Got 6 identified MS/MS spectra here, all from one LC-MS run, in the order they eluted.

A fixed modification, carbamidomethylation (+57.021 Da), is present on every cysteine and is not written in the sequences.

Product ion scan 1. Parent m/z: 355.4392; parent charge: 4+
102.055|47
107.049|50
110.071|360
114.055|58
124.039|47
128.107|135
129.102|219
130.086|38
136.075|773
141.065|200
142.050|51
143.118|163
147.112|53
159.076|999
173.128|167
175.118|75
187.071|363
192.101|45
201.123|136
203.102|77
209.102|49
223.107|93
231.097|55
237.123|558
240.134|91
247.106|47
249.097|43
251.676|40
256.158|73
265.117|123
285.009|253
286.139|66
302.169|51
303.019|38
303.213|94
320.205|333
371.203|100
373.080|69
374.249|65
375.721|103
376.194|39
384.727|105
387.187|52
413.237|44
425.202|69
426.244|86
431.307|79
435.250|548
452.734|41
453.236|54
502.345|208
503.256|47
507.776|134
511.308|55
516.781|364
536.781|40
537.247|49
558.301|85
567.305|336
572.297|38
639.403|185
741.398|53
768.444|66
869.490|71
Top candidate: DAVTYTEHAKRK (99%)
Peak annotations:
102.055|47 <imm E>
107.049|50 <?>
110.071|360 <imm H>
114.055|58 <?>
124.039|47 <?>
128.107|135 <?>
129.102|219 <y1-H2O>
130.086|38 <y1-NH3>
136.075|773 <imm Y>
141.065|200 <?>
142.050|51 <?>
143.118|163 <?>
147.112|53 <y1>
159.076|999 <a2>
173.128|167 <int(VT-CO)>
175.118|75 <?>
187.071|363 <b2>
192.101|45 <?>
201.123|136 <int(VT)>
203.102|77 <int(TE-CO)>
209.102|49 <int(HA)>
223.107|93 <?>
231.097|55 <int(TE)>
237.123|558 <int(TY-CO)>
240.134|91 <?>
247.106|47 <int(TY-H2O)>
249.097|43 <?>
251.676|40 <y4^2>
256.158|73 <?>
265.117|123 <int(TY)>
285.009|253 <?>
286.139|66 <b3>
302.169|51 <?>
303.019|38 <?>
303.213|94 <y2>
320.205|333 <y5^2>
371.203|100 <?>
373.080|69 <?>
374.249|65 <?>
375.721|103 <y6-H2O^2>
376.194|39 <?>
384.727|105 <y6^2>
387.187|52 <b4>
413.237|44 <?>
425.202|69 <?>
426.244|86 <y7-H2O^2>
431.307|79 <y3>
435.250|548 <y7^2>
452.734|41 <?>
453.236|54 <?>
502.345|208 <y4>
503.256|47 <?>
507.776|134 <y8-H2O^2>
511.308|55 <?>
516.781|364 <y8^2>
536.781|40 <?>
537.247|49 <?>
558.301|85 <y9-H2O^2>
567.305|336 <y9^2>
572.297|38 <?>
639.403|185 <y5>
741.398|53 <?>
768.444|66 <y6>
869.490|71 <y7>

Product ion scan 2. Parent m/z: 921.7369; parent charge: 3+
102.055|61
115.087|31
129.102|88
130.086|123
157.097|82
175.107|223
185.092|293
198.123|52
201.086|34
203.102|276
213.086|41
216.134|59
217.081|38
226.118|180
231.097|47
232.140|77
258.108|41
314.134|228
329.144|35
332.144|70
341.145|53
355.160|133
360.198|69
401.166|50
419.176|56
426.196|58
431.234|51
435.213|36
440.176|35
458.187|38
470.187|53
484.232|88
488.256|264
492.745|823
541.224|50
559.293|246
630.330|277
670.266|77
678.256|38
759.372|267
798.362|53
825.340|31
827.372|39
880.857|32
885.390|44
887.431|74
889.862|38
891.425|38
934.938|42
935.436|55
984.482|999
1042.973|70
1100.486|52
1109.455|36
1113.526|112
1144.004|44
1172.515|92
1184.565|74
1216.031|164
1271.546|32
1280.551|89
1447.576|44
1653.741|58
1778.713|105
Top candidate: TTESGSDSESKPDQEAEPQEAAGAQGR isolated at M+1 (90%)
Peak annotations:
102.055|61 <imm E>
115.087|31 <?>
129.102|88 <?>
130.086|123 <?>
157.097|82 <?>
175.107|223 <a2>
185.092|293 <b2-H2O>
198.123|52 <int(PQ-CO)>
201.086|34 <int(EA)>
203.102|276 <b2>
213.086|41 <int(PD)>
216.134|59 <int(SK)>
217.081|38 <int(ES)>
226.118|180 <int(PQ)>
231.097|47 <int(TE)>
232.140|77 <y2>
258.108|41 <int(QE)>
314.134|228 <b3-H2O>
329.144|35 <int(QEA)>
332.144|70 <b3>
341.145|53 <int(PDQ)>
355.160|133 <int(EPQ)>
360.198|69 <y3>
401.166|50 <b4-H2O>
419.176|56 <b4>
426.196|58 <int(AEPQ)>
431.234|51 <y4>
435.213|36 <y9-H2O^2>
440.176|35 <?>
458.187|38 <b5-H2O>
470.187|53 <int(PDQE)>
484.232|88 <y10-NH3^2>
488.256|264 <y5>
492.745|823 <y10^2>
541.224|50 <int(PDQEA)>
559.293|246 <y6>
630.330|277 <y7>
670.266|77 <int(PDQEAE)>
678.256|38 <b7>
759.372|267 <y8>
798.362|53 <?>
825.340|31 <b16^2>
827.372|39 <y16^2>
880.857|32 <b17-H2O^2>
885.390|44 <?>
887.431|74 <y9>
889.862|38 <b17^2>
891.425|38 <y17^2>
934.938|42 <y18^2>
935.436|55 <y18^2 isotope>
984.482|999 <y10>
1042.973|70 <y20^2>
1100.486|52 <y21^2>
1109.455|36 <b11>
1113.526|112 <y11>
1144.004|44 <y22^2>
1172.515|92 <y23^2>
1184.565|74 <y12>
1216.031|164 <y24^2>
1271.546|32 <y25-H2O^2>
1280.551|89 <y25^2>
1447.576|44 <?>
1653.741|58 <y16>
1778.713|105 <b17>

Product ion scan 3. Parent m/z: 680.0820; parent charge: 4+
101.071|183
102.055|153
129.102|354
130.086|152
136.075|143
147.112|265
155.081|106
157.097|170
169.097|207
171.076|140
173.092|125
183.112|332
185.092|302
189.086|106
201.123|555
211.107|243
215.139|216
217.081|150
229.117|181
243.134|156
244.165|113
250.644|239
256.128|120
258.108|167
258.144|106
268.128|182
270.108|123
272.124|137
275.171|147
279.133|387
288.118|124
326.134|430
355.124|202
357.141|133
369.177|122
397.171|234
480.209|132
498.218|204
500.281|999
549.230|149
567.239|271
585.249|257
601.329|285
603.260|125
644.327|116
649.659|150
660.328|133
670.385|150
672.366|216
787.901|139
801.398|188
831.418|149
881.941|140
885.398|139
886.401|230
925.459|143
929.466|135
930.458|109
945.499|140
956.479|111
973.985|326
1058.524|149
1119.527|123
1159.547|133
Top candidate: EVDATSPAPSTSSTVKTEGAEATPGAQK (99%)
Peak annotations:
101.071|183 <imm Q>
102.055|153 <a1>
129.102|354 <y1-H2O>
130.086|152 <y1-NH3>
136.075|143 <?>
147.112|265 <y1>
155.081|106 <int(PG)>
157.097|170 <int(SP-CO)>
169.097|207 <int(PA)>
171.076|140 <int(TS-H2O)>
173.092|125 <int(AT)>
183.112|332 <?>
185.092|302 <int(SP)>
189.086|106 <int(TS)>
201.123|555 <a2>
211.107|243 <b2-H2O>
215.139|216 <?>
217.081|150 <?>
229.117|181 <b2>
243.134|156 <?>
244.165|113 <?>
250.644|239 <y5^2>
256.128|120 <int(SPA)>
258.108|167 <int(EGA)>
258.144|106 <y2-NH3>
268.128|182 <?>
270.108|123 <int(DAT-H2O)>
272.124|137 <int(AEA)>
275.171|147 <y2>
279.133|387 <?>
288.118|124 <int(DAT)>
326.134|430 <b3-H2O>
355.124|202 <?>
357.141|133 <?>
369.177|122 <?>
397.171|234 <b4-H2O>
480.209|132 <?>
498.218|204 <b5-H2O>
500.281|999 <y5>
549.230|149 <?>
567.239|271 <?>
585.249|257 <b6-H2O>
601.329|285 <y6>
603.260|125 <b6>
644.327|116 <y13^2>
649.659|150 <y20^3>
660.328|133 <?>
670.385|150 <?>
672.366|216 <y7>
787.901|139 <y16^2>
801.398|188 <?>
831.418|149 <y17^2>
881.941|140 <y18^2>
885.398|139 <?>
886.401|230 <?>
925.459|143 <y19^2>
929.466|135 <y10>
930.458|109 <?>
945.499|140 <?>
956.479|111 <?>
973.985|326 <y20^2>
1058.524|149 <?>
1119.527|123 <?>
1159.547|133 <y12>

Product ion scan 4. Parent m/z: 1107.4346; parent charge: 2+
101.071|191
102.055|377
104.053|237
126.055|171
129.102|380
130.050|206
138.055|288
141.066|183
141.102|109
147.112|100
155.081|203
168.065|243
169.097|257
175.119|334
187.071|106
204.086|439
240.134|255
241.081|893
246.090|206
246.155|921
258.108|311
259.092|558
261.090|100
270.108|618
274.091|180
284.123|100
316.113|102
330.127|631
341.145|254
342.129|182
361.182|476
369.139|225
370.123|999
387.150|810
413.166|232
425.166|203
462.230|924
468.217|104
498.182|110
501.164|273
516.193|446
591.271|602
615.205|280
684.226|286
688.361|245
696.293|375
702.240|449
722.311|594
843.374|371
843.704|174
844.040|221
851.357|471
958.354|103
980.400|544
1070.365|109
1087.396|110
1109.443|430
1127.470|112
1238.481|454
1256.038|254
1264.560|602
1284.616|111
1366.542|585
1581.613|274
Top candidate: QEEMNSQQEEEEMETDAR isolated at M+1 (90%)
Peak annotations:
101.071|191 <a1>
102.055|377 <imm E>
104.053|237 <imm M>
126.055|171 <?>
129.102|380 <?>
130.050|206 <?>
138.055|288 <?>
141.066|183 <?>
141.102|109 <?>
147.112|100 <?>
155.081|203 <?>
168.065|243 <?>
169.097|257 <?>
175.119|334 <y1>
187.071|106 <int(DA)>
204.086|439 <?>
240.134|255 <?>
241.081|893 <b2-NH3>
246.090|206 <int(MN)>
246.155|921 <y2>
258.108|311 <b2>
259.092|558 <int(EE)>
261.090|100 <int(EM)>
270.108|618 <?>
274.091|180 <?>
284.123|100 <?>
316.113|102 <?>
330.127|631 <?>
341.145|254 <?>
342.129|182 <?>
361.182|476 <y3>
369.139|225 <b3-H2O>
370.123|999 <b3-NH3>
387.150|810 <b3>
413.166|232 <?>
425.166|203 <?>
462.230|924 <y4>
468.217|104 <?>
498.182|110 <?>
501.164|273 <b4-NH3>
516.193|446 <int(QEEE)>
591.271|602 <y5>
615.205|280 <b5-NH3>
684.226|286 <?>
688.361|245 <?>
696.293|375 <?>
702.240|449 <b6-NH3>
722.311|594 <y6>
843.374|371 <?>
843.704|174 <?>
844.040|221 <?>
851.357|471 <y7>
958.354|103 <b8-NH3>
980.400|544 <y8>
1070.365|109 <?>
1087.396|110 <b9-NH3>
1109.443|430 <y9>
1127.470|112 <?>
1238.481|454 <y10>
1256.038|254 <?>
1264.560|602 <?>
1284.616|111 <?>
1366.542|585 <y11>
1581.613|274 <?>

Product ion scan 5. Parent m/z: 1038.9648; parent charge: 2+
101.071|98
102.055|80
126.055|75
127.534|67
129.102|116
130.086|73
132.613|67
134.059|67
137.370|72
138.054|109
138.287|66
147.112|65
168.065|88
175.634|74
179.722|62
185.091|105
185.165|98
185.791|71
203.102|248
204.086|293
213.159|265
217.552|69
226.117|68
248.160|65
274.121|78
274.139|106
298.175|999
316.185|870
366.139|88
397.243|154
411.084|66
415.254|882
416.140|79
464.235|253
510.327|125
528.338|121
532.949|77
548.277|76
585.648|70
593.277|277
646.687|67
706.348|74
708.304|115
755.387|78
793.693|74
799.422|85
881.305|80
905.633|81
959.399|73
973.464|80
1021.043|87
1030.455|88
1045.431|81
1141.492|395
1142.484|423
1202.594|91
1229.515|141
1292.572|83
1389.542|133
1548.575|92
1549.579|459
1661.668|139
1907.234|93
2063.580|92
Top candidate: TTIVICCSPSSYN(+0.98)ESETK (90%)
Peak annotations:
101.071|98 <?>
102.055|80 <imm E>
126.055|75 <?>
127.534|67 <?>
129.102|116 <y1-H2O>
130.086|73 <y1-NH3>
132.613|67 <?>
134.059|67 <?>
137.370|72 <?>
138.054|109 <?>
138.287|66 <?>
147.112|65 <y1>
168.065|88 <?>
175.634|74 <?>
179.722|62 <?>
185.091|105 <b2-H2O>
185.165|98 <int(IV-CO)>
185.791|71 <?>
203.102|248 <b2>
204.086|293 <?>
213.159|265 <int(IV)>
217.552|69 <?>
226.117|68 <?>
248.160|65 <y2>
274.121|78 <int(IC)>
274.139|106 <?>
298.175|999 <b3-H2O>
316.185|870 <b3>
366.139|88 <?>
397.243|154 <b4-H2O>
411.084|66 <?>
415.254|882 <b4>
416.140|79 <?>
464.235|253 <y4>
510.327|125 <b5-H2O>
528.338|121 <b5>
532.949|77 <?>
548.277|76 <?>
585.648|70 <?>
593.277|277 <y5>
646.687|67 <?>
706.348|74 <?>
708.304|115 <y6>
755.387|78 <?>
793.693|74 <?>
799.422|85 <?>
881.305|80 <?>
905.633|81 <?>
959.399|73 <?>
973.464|80 <?>
1021.043|87 <?>
1030.455|88 <?>
1045.431|81 <y9>
1141.492|395 <?>
1142.484|423 <y10>
1202.594|91 <?>
1229.515|141 <y11>
1292.572|83 <?>
1389.542|133 <y12>
1548.575|92 <?>
1549.579|459 <y13>
1661.668|139 <?>
1907.234|93 <?>
2063.580|92 <?>

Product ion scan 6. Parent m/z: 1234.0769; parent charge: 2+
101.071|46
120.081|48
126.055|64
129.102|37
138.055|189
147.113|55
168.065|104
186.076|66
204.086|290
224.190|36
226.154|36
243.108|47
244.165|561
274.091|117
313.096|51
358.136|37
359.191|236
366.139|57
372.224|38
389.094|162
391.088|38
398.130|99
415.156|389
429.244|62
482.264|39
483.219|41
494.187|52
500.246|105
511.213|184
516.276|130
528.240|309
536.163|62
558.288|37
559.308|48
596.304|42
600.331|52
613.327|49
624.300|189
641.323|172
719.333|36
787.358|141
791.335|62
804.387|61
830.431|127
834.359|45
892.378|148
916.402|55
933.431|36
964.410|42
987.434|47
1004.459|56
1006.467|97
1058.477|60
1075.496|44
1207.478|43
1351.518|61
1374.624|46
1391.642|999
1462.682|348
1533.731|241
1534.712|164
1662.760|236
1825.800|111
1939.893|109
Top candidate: DNQGILYEAAPTSTLTCDSGPQK isolated at M+1 (90%)
Peak annotations:
101.071|46 <imm Q>
120.081|48 <?>
126.055|64 <?>
129.102|37 <y1-H2O>
138.055|189 <?>
147.113|55 <y1>
168.065|104 <?>
186.076|66 <?>
204.086|290 <?>
224.190|36 <?>
226.154|36 <?>
243.108|47 <int(NQ)>
244.165|561 <?>
274.091|117 <?>
313.096|51 <?>
358.136|37 <b3>
359.191|236 <?>
366.139|57 <?>
372.224|38 <y3>
389.094|162 <?>
391.088|38 <?>
398.130|99 <b4-NH3>
415.156|389 <b4>
429.244|62 <y4>
482.264|39 <?>
483.219|41 <?>
494.187|52 <?>
500.246|105 <a5>
511.213|184 <b5-NH3>
516.276|130 <y5>
528.240|309 <b5>
536.163|62 <?>
558.288|37 <?>
559.308|48 <?>
596.304|42 <?>
600.331|52 <?>
613.327|49 <a6>
624.300|189 <b6-NH3>
641.323|172 <b6>
719.333|36 <?>
787.358|141 <b7-NH3>
791.335|62 <y7>
804.387|61 <b7>
830.431|127 <?>
834.359|45 <?>
892.378|148 <y8>
916.402|55 <b8-NH3>
933.431|36 <b8>
964.410|42 <?>
987.434|47 <b9-NH3>
1004.459|56 <b9>
1006.467|97 <?>
1058.477|60 <b10-NH3>
1075.496|44 <b10>
1207.478|43 <?>
1351.518|61 <?>
1374.624|46 <y13-NH3>
1391.642|999 <y13>
1462.682|348 <y14>
1533.731|241 <y15>
1534.712|164 <?>
1662.760|236 <y16>
1825.800|111 <?>
1939.893|109 <?>

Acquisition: Source organism: Homo sapiens. Experimental condition: method: strong cation exchange fractionation; extract: strong cation exchange peptide fraction; fraction: SCX fraction 2. Cleavage enzyme: trypsin. Fragmented by HCD.